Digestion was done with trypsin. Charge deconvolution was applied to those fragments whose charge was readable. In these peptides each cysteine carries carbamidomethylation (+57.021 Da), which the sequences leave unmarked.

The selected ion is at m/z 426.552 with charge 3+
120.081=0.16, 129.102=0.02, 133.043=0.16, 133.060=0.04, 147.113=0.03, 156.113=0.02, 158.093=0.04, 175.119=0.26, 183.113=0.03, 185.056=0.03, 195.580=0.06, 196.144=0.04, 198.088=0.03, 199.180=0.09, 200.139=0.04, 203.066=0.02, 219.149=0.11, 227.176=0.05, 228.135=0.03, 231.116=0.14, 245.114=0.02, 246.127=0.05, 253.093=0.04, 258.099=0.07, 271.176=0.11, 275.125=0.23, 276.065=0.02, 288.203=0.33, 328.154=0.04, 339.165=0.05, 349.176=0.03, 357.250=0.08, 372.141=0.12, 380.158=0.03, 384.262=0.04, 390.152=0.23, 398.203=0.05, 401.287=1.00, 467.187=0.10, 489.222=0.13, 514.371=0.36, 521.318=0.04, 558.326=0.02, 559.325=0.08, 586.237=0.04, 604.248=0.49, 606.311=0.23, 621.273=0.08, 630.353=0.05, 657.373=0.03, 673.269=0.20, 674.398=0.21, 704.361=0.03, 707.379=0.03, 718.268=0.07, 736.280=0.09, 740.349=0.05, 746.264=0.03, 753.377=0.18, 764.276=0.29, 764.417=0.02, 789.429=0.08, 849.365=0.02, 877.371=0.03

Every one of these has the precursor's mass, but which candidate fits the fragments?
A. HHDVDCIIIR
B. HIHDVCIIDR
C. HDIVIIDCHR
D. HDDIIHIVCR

Answer: A
Matches among the b and y ions: 14 for A, 1 for B, 2 for C and 2 for D.

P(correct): 0.99
Peak annotations: 401.287 [y3], 604.248 [b5], 514.371 [y4], 288.203 [y2], 764.276 [b6], 175.119 [y1], 275.125 [b2], 390.152 [b3], 674.398 [y5], 133.043 [imm C(cam)], 489.222 [b4], 372.141 [b3-H2O], 271.176 [y2-NH3], 467.187 [int(HDVD)], 736.280 [a6], 199.180 [int(II-CO)], 789.429 [y6], 195.580 [b3^2], 227.176 [int(II)], 586.237 [b5-H2O], 253.093 [int(HD)], 384.262 [y3-NH3], 158.093 [y1-NH3], 877.371 [b7], 657.373 [y5-NH3], 746.264 [b6-H2O], 849.365 [a7], 276.065 [int(DC)], 245.114 [b4^2]